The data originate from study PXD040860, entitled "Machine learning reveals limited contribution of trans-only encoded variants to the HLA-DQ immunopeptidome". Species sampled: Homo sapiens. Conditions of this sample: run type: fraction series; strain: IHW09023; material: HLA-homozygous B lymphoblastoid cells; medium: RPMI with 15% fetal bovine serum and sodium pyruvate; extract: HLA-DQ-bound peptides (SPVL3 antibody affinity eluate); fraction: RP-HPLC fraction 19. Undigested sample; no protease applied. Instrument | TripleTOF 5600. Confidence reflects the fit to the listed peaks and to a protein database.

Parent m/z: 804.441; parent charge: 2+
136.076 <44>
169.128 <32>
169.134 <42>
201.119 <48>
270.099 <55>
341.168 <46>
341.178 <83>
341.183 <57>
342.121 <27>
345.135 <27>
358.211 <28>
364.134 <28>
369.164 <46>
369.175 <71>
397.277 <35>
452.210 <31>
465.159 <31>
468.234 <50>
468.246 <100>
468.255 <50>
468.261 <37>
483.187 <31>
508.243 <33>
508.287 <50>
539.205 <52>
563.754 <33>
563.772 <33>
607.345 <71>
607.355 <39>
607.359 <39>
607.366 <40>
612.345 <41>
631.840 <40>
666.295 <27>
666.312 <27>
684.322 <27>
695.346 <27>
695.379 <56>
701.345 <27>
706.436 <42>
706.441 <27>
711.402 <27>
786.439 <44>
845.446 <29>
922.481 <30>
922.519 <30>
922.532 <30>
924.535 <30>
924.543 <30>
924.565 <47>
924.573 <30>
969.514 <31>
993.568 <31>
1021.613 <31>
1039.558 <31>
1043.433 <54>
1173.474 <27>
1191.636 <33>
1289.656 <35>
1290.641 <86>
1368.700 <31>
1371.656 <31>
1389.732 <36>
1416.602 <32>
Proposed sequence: DGPVVTDPKAPNVVVT
How sure: confident
Modifications: none | Formula: C71H118N18O24 | Monoisotopic mass: 1606.8566 Da | Intensity explained: 30% | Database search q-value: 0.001 | Protein: Rho GDP-dissociation inhibitor 2 (ARHGDIB, P52566) | Location: 55-70 | Protein's organism: Homo sapiens | Order taken from the database: D1-P3, P8-N12, V15-T16
Fragment ions:
- 924.543: y9
- 1039.558: y10
- 270.099: b3
- 369.175: b4
- 468.246: b5
- 684.322: b7
- 1191.636: b12
- 1290.641: b13
- 1389.732: b14
- 695.379: b14++
- 201.119: y2-H2O
- 666.312: b7-H2O
- 341.178: a4
- 508.287: int. PKAPN
- 607.355: int. PKAPNV